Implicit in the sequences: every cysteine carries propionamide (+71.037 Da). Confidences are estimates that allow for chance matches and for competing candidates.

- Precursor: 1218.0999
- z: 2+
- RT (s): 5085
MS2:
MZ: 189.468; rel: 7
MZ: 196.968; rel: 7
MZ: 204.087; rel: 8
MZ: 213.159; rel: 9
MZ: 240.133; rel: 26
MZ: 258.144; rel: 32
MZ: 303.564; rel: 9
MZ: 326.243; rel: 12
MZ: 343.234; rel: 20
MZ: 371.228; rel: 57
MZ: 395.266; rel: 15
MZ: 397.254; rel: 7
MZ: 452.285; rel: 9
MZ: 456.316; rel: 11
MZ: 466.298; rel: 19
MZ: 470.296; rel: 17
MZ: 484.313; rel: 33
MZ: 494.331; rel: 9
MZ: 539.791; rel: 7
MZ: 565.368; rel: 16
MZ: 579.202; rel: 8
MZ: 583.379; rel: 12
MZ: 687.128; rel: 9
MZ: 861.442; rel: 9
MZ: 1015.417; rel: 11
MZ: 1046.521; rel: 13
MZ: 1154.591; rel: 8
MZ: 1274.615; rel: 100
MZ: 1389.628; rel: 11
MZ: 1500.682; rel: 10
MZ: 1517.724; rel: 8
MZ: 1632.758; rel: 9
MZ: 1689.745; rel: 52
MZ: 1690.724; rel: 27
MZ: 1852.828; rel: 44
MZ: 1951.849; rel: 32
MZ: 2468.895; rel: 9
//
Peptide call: ASVLIVYGDQDPMGQTSFEHLK (very strong)
Modifications: none
Formula: C108H167N27O35S
Calculated monoisotopic mass: 2434.1839 Da
Bonds covered: 10 of 21
Organism: Bos taurus
Neutral mass: 2434.185 Da
Residues whose order the peaks leave open: A1-V3, G8-Q10, P12-M13, G14-Q15, T16-E19, H20-K22
What each peak is:
- y3, 397.254
- y7, 861.442
- y9, 1046.521
- y11, 1274.615
- y12, 1389.628
- y15, 1689.745
- y16, 1852.828
- b3, 258.144
- b4, 371.228
- b5, 484.313
- b6, 583.379
- y13-NH3, 1500.682
- b3-H2O, 240.133
- b5-H2O, 466.298
- b6-H2O, 565.368
- a4, 343.234
- a5, 456.316
- int(VL), 213.159
- int(VLI), 326.243

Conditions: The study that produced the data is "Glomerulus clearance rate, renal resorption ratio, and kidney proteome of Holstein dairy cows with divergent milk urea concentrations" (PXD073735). The biological source of the sample is Bos taurus. The sample: strain: German Holstein; material: kidney cortex and medulla; medium: total mixed ration, 15% crude protein. Cleaved with trypsin. Recorded on Q Exactive HF.